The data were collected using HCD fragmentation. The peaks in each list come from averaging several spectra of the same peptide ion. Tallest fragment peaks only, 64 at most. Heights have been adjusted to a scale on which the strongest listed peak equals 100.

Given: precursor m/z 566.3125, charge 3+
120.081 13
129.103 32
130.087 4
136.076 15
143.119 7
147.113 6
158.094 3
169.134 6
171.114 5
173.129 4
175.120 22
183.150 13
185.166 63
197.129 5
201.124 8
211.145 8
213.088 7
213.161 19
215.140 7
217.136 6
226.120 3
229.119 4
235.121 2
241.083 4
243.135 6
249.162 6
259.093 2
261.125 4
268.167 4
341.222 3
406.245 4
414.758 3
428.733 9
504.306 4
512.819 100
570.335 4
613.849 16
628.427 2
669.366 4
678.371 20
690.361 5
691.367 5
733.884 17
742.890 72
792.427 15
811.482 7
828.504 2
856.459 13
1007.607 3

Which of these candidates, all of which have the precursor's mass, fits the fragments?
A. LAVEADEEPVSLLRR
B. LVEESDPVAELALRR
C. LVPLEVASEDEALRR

Option B: LVEESDPVAELALRR.

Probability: 99%
Annotated peaks:
m/z 512.819: y9++
m/z 742.890: y13++
m/z 185.166: a2
m/z 175.120: y1
m/z 678.371: y12++
m/z 213.161: b2
m/z 733.884: y13-H2O++
m/z 613.849: y11++
m/z 792.427: y14++
m/z 201.124: VE-CO internal
m/z 811.482: y7-NH3
m/z 215.140: EL-CO internal
m/z 143.119: VA-CO internal
m/z 213.088: DP internal
m/z 169.134: PV-CO internal
m/z 243.135: EL internal
m/z 197.129: PV internal
m/z 171.114: VA internal
m/z 504.306: y9-NH3++
m/z 669.366: y12-H2O++
m/z 229.119: VE internal
m/z 268.167: PVA internal
m/z 406.245: y7-NH3++
m/z 570.335: y10++
m/z 241.083: EE-H2O internal
m/z 1007.607: y9-NH3
m/z 158.094: y1-NH3
m/z 414.758: y7++
m/z 259.093: EE internal
m/z 828.504: y7
m/z 628.427: y5